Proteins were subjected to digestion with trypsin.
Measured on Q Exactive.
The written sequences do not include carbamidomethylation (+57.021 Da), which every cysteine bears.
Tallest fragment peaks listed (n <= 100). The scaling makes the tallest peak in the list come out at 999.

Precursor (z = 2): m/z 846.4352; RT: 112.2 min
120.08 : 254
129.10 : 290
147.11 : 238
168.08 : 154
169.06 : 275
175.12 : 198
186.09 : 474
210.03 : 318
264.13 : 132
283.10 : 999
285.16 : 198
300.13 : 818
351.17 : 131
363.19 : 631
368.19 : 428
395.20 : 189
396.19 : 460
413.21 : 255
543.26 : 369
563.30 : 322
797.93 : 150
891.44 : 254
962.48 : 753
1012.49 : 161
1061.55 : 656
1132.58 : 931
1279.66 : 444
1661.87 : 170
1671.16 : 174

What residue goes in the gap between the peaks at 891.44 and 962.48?
gap=71.04; residue=alanine (A); residue mass=71.04

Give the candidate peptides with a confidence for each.
QGNLFAVANDVTVSEK (99%)

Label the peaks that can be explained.
147.11 [y1] | 363.19 [y3] | 563.30 [y5] | 891.44 [y8] | 962.48 [y9] | 1061.55 [y10] | 1132.58 [y11] | 1279.66 [y12] | 186.09 [b2] | 300.13 [b3] | 413.21 [b4] | 129.10 [y1-H2O] | 168.08 [b2-H2O] | 169.06 [b2-NH3] | 283.10 [b3-NH3] | 395.20 [b4-H2O] | 396.19 [b4-NH3] | 543.26 [b5-NH3] | 1012.49 [b10-H2O] | 285.16 [internal-GNL] | 120.08 [Imm-F]

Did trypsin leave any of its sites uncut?
Zero missed sites.

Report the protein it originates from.
Ribosomal protein S8 (LtaPh_1808100, A0A640KDX6, Leishmania tarentolae), residues 54 to 69.

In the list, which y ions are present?
y1, y3, y5, y8, y9, y10, y11 and y12.